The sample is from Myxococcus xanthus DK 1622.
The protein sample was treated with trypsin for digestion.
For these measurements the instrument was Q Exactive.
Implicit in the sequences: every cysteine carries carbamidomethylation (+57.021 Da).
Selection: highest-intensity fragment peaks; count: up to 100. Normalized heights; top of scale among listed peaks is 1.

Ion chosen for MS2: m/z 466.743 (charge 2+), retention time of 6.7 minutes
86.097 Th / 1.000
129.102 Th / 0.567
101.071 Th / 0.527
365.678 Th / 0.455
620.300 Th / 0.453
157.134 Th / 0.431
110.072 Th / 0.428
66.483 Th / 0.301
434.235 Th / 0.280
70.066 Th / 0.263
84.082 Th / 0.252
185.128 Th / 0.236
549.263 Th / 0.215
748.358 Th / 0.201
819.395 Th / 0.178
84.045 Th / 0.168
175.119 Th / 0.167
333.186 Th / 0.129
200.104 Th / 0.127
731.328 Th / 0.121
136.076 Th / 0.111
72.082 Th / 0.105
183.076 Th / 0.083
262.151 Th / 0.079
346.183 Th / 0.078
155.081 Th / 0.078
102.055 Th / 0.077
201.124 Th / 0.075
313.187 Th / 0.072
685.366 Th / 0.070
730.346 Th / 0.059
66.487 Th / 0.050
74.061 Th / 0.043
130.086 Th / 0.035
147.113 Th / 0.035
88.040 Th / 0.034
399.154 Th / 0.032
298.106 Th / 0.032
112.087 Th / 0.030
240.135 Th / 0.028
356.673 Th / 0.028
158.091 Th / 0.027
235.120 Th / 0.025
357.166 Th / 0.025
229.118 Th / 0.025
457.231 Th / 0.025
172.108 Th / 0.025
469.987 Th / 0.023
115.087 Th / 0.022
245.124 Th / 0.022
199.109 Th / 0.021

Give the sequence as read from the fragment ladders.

The precursor is at m/z 466.743, its charge is 2+, and its neutral mass is 931.471 Da.

Starting from water plus a proton (19.018), the y series reads from the C-terminus:
y1 175.119: +156.101 = R
y2 262.151: +87.032 = S
y3 333.186: +71.035 = A
y4 434.235: +101.049 = T
y5 549.263: +115.028 = D
y6 620.300: +71.037 = A
y7 748.358: +128.058 = Q
y8 819.395: +71.037 = A
End of the y ladder to MH+: 113.08 = L/I

The b-ion series, read from the N-terminus, with a start of 1.007 (one proton):
b2 185.128: +184.121 = a gap, perhaps A + L/I
b3 313.187: +128.059 = Q

The matching peptide is LAQADTASR; 931.472 Da is its calculated mass. The mass differences alone cannot distinguish L from I.

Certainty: 99%
Peaks accounted for: {"imm(L/I)": 86.10, "imm(Q)": 101.07, "y7-H2O^2+": 365.68, "y6": 620.30, "a2": 157.13, "y4": 434.24, "b2": 185.13, "y5": 549.26, "y7": 748.36, "y8": 819.40, "imm(Q-NH3)": 84.05, "y1": 175.12, "y3": 333.19, "int(AQ)": 200.10, "y7-NH3": 731.33, "y2": 262.15, "b3": 313.19, "y7-H2O": 730.35, "imm(T)": 74.06, "imm(D)": 88.04, "imm(R-NH3)": 112.09, "y1-NH3": 158.09, "int(AQ-CO)": 172.11, "y2-NH3": 245.12}